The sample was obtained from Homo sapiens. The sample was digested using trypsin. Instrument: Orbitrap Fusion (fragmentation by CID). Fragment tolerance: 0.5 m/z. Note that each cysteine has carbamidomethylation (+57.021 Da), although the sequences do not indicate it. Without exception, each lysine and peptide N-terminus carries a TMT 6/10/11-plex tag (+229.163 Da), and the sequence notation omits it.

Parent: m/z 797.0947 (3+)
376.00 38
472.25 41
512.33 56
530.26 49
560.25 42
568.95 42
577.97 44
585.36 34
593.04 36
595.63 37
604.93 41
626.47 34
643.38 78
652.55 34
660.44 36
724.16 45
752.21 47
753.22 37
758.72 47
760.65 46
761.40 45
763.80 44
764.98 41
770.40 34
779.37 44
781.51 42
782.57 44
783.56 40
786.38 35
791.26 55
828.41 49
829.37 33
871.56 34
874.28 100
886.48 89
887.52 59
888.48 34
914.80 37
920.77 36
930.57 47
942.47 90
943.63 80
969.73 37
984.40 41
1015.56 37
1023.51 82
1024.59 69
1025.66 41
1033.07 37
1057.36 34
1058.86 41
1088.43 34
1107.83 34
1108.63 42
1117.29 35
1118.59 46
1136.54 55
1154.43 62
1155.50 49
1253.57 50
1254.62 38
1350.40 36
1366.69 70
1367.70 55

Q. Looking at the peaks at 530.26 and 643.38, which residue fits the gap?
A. Peak-to-peak difference 113.12; matches leucine or isoleucine (L/I), residue mass 113.08.

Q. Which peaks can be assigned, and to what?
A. {"530.26": "y4+", "643.38": "y5+ +I", "886.48": "y7+ +QD", "1023.51": "y8+ +H", "1136.54": "y9+ +L", "568.95": "y9++", "781.51": "y13++", "472.25": "b2+ +LE", "585.36": "b3+ +L", "828.41": "b5+ +NE", "942.47": "b6+ +N", "1253.57": "b9+ +PDV", "1366.69": "b10+ +L", "930.57": "b14++", "791.26": "prec-H2O+++", "829.37": "b5+ iso1", "887.52": "y7+ iso1", "1254.62": "b9+ iso1", "1367.70": "b10+ iso1"}

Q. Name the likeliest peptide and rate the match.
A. LELNENPDVLHQDIQQVR
ID confidence: almost certain
Not ruled out: none in contention

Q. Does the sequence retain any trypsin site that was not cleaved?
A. There are none.

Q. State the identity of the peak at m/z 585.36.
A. m/z 585.36, ion b3+, the first 3 residues (LEL), charge 1+.

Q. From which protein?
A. Clavesin-1 (CLVS1, Q8IUQ0), residues 40 to 57.